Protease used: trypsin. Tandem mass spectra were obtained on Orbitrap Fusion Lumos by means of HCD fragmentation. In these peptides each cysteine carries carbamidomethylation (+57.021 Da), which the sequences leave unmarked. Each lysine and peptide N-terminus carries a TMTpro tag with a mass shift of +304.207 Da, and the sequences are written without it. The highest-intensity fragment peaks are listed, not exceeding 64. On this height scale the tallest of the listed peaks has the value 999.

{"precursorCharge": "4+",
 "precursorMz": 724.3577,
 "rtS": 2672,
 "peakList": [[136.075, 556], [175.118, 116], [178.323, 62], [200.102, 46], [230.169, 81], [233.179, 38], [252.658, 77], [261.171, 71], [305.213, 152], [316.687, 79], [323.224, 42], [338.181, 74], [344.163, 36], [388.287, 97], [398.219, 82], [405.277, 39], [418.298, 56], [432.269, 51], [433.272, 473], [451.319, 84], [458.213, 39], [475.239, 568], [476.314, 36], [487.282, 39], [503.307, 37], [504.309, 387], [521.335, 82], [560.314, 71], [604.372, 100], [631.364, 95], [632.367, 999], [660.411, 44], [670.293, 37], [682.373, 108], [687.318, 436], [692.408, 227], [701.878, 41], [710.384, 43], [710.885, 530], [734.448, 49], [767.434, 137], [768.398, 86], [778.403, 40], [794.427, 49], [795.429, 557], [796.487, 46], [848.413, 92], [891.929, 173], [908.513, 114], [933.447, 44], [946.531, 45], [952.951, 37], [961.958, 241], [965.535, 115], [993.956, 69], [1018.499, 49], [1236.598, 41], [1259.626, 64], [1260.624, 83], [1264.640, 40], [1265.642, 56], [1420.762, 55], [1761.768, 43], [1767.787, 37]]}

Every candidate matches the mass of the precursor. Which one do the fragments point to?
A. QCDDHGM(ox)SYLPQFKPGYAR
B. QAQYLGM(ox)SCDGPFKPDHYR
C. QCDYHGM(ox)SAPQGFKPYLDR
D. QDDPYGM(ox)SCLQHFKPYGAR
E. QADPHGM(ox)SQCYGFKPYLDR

B, QAQYLGM(ox)SCDGPFKPDHYR.

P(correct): 0.99
What each peak is: Imm-Y = 136.075, y1 = 175.118, AQ internal = 200.102, cleaved tag = 305.213, y2 = 338.181, y5 2+ = 344.163, a1 = 405.277, b1 = 433.272, y3-NH3 = 458.213, y3 = 475.239, a2 = 476.314, b2-NH3 = 487.282, b2 = 504.309, y6 2+ = 560.314, a3 = 604.372, b3 = 632.367, y5-NH3 = 670.293, y8 2+ = 682.373, y5 = 687.318, y9-H2O 2+ = 701.878, y9 2+ = 710.885, GPFK internal = 734.448, a4 = 767.434, y10 2+ = 768.398, b4-NH3 = 778.403, b4 = 795.429, y11 2+ = 848.413, y12 2+ = 891.929, b5 = 908.513, y14-CH4SO 2+ = 961.958, b6 = 965.535, y14 2+ = 993.956, y9 = 1420.762